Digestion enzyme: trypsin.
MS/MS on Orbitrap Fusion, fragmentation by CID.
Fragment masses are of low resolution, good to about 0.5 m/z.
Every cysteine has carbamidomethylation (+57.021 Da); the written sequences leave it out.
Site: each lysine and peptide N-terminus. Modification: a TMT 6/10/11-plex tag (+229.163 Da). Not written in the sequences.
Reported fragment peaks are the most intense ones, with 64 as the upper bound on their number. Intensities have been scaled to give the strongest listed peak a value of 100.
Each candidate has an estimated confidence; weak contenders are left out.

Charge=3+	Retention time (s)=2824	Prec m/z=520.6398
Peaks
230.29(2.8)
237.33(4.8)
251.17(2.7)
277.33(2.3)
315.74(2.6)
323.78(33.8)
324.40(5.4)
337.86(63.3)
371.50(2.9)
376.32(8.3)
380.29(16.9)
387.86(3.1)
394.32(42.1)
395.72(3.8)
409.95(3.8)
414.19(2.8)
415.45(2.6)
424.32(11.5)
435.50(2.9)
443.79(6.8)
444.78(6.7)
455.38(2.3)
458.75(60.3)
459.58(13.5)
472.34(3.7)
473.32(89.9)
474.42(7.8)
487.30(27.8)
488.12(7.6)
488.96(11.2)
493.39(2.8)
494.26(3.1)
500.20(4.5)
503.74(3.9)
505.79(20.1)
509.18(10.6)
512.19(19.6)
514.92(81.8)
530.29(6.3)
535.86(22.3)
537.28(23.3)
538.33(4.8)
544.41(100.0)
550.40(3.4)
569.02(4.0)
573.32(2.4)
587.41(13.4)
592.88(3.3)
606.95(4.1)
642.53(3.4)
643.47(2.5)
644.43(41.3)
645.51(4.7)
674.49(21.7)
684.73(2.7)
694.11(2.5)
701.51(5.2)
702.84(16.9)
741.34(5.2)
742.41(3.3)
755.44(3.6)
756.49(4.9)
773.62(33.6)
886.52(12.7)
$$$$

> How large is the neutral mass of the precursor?
The m/z less the proton mass (1.00728), all multiplied by 3, is 1558.898 Da.

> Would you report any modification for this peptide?
Negative.

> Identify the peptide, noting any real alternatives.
{"GHLHLEGNPK": "99%"}

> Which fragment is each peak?
337.86	b4²⁺
376.32	y1
394.32	b5²⁺
424.32	b2
443.79	y6²⁺
455.38	y2-H2O
458.75	b6²⁺
473.32	y2
474.42	y2 M+1
487.30	b7²⁺
512.19	y7²⁺
514.92	precursor-H2O³⁺
537.28	b3
538.33	b3 M+1
544.41	b8²⁺
569.02	y8²⁺
587.41	y3
592.88	b9²⁺
644.43	y4
645.51	y4 M+1
674.49	b4
773.62	y5
886.52	y6

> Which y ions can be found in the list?
y1, y2, y3, y4, y5, y6, y7 and y8.

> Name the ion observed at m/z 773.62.
mz=773.62; ion=y5; description=the last 5 residues (EGNPK), charge 1+

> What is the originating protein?
glutamate--tRNA ligase (PAPYR_6554, A0ABQ8UM84), residues 638 to 647.